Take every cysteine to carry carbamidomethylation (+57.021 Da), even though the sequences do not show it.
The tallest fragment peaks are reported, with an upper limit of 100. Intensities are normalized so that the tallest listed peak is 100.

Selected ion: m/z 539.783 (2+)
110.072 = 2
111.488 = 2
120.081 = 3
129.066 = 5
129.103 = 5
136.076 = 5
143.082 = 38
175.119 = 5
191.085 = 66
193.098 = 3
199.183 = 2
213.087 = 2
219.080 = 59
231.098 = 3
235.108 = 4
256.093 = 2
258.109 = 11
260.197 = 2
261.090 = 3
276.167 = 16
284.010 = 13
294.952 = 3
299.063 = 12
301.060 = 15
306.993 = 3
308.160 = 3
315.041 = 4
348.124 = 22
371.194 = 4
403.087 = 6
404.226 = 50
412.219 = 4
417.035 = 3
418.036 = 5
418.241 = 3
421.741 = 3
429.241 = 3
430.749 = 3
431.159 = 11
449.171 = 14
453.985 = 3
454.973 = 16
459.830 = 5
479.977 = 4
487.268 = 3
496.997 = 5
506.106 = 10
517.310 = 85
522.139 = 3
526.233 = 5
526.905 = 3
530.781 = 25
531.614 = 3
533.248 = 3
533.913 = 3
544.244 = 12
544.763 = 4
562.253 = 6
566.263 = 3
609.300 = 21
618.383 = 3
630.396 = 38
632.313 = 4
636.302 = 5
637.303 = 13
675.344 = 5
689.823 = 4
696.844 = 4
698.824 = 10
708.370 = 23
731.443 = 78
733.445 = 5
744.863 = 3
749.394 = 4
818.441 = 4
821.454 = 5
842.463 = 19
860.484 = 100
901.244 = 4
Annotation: 175.119: y1, 276.167: y2, 404.226: y3, 517.310: y4, 630.396: y5, 731.443: y6, 860.484: y7, 430.749: y7²⁺, 219.080: b2, 348.124: b3, 449.171: b4, 562.253: b5, 675.344: b6, 421.741: y7-H2O²⁺, 431.159: b4-H2O, 544.244: b5-H2O, 191.085: a2, 530.781: precursor-H2O²⁺, 213.087: internal ET-H2O, 231.098: internal ET, 261.090: internal ME
Sequence: SMETLIQTR - high, 99%
Mods: none
Chemical formula: C44H79N13O16S
Monoisotopic mass: 1077.5488 Da
Explained intensity: 62%
Protein: Probable G-protein coupled receptor 156 (GPR156, Q8NFN8)
Position in protein: 115-123
Neutral mass: 1077.551 Da
Order not fixed by the main ion series: S1-M2

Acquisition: Origin (species): Homo sapiens. The experiment used HCD for fragmentation.